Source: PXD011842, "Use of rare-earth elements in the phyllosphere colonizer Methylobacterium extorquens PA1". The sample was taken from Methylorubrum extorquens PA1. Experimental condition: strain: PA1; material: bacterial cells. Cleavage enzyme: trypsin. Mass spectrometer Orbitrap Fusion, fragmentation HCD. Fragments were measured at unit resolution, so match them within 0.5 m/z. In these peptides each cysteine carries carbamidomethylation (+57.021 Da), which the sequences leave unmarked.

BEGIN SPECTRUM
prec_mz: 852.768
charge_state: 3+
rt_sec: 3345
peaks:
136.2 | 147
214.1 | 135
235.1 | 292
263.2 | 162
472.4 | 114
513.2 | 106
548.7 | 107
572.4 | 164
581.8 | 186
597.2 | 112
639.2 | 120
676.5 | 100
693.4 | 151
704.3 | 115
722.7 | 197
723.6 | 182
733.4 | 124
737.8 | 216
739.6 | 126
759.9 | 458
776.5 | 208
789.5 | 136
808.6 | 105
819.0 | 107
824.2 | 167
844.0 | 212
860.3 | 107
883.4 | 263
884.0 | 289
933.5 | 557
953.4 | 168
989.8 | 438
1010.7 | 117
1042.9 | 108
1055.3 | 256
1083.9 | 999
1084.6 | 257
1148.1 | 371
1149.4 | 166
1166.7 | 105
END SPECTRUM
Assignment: VYQGMIVGEHNRENDLEVNVLK
Confidence: 0.90
Share of listed intensity explained: 45% | Backbone bonds with an ion: 9 of 21 | Protein: Large ribosomal subunit assembly factor BipA (typA, A0A1S1P7R4) | Location: 517-538 | Taxon: Methylorubrum extorquens | Observed mass: 2555.282 Da
Assignments: 136.2 is imm Y, 235.1 is a_2, 263.2 is b_2, 572.4 is y_5, 581.8 is b_15^3+, 722.7 is y_19^3+, 883.4 is y_15^2+, 933.5 is y_16^2+, 989.8 is y_17^2+, 1042.9 is b_18^2+, 1055.3 is y_18^2+, 1083.9 is y_19^2+